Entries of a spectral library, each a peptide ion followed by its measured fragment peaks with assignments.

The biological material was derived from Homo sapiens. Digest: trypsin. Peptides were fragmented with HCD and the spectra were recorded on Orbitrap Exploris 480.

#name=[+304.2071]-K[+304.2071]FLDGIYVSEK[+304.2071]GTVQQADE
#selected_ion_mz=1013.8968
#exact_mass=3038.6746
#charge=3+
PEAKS
120.081 -> I=159 Imm-F
136.076 -> I=614 Imm-Y
148.061 -> I=221 y1+
230.170 -> I=1000
232.177 -> I=228
233.180 -> I=399
240.098 -> I=404
245.077 -> I=198 y2-H2O+
257.125 -> I=189 internal QQ
263.087 -> I=356 y2+
305.215 -> I=818 cleaved tag
311.135 -> I=170
369.263 -> I=218 b1++
388.288 -> I=353
442.796 -> I=320 b2++
444.173 -> I=209 y4-H2O+
556.852 -> I=985 b4++
572.231 -> I=198 y5-H2O+
585.362 -> I=785 b5++
627.907 -> I=832
641.405 -> I=184
641.904 -> I=843 b6++
709.440 -> I=176
723.437 -> I=603 b7++
737.516 -> I=427 b1+
772.972 -> I=184 b8++
884.586 -> I=229 b2+
906.519 -> I=270
952.558 -> I=258
955.571 -> I=197
956.574 -> I=208
958.578 -> I=217
997.671 -> I=162 b3+
1112.694 -> I=513 b4+
1125.675 -> I=160 b12++
1169.727 -> I=266 b5+
1254.808 -> I=156 a6+
1282.804 -> I=353 b6+
1445.869 -> I=238 b7+
1544.932 -> I=216 b8+
Probability correct: 99%